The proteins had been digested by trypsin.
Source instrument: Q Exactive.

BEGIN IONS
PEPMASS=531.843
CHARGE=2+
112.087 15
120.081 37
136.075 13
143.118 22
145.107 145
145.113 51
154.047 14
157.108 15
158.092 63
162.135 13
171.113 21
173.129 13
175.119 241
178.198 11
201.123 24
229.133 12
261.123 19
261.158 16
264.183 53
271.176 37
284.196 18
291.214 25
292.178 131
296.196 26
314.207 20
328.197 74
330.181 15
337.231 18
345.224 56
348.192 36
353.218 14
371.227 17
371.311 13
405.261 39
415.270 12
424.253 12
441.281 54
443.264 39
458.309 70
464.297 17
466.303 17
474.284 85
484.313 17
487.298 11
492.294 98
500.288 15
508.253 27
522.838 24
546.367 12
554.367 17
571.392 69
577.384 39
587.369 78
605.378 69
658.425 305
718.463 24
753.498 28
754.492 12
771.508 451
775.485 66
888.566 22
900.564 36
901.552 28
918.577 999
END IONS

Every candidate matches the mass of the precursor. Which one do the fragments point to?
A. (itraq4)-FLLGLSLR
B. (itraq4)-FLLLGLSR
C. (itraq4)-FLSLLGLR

Result: C, (itraq4)-FLSLLGLR. Matched b and y ions by option: 7 for A, 6 for B and 13 for C.

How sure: near certain
Peak labels: 112.087 -> immonium R-NH3, 120.081 -> immonium F, 143.118 -> int LG-CO, 157.108 -> y1-H2O, 158.092 -> y1-NH3, 171.113 -> int LG, 173.129 -> int LS-CO, 175.119 -> y1, 201.123 -> int LS, 264.183 -> a1, 271.176 -> y2-NH3, 284.196 -> int LLG, 292.178 -> b1, 296.196 -> int LSL-H2O, 314.207 -> int LSL, 328.197 -> y3-NH3, 345.224 -> y3, 371.227 -> int SLLG, 405.261 -> b2, 441.281 -> y4-NH3, 458.309 -> y4, 464.297 -> a3, 474.284 -> b3-H2O, 492.294 -> b3, 522.838 -> precursor-H2O 2+, 554.367 -> y5-NH3, 571.392 -> y5, 577.384 -> a4, 587.369 -> b4-H2O, 605.378 -> b4, 658.425 -> y6, 718.463 -> b5, 753.498 -> y7-H2O, 771.508 -> y7, 775.485 -> b6, 888.566 -> b7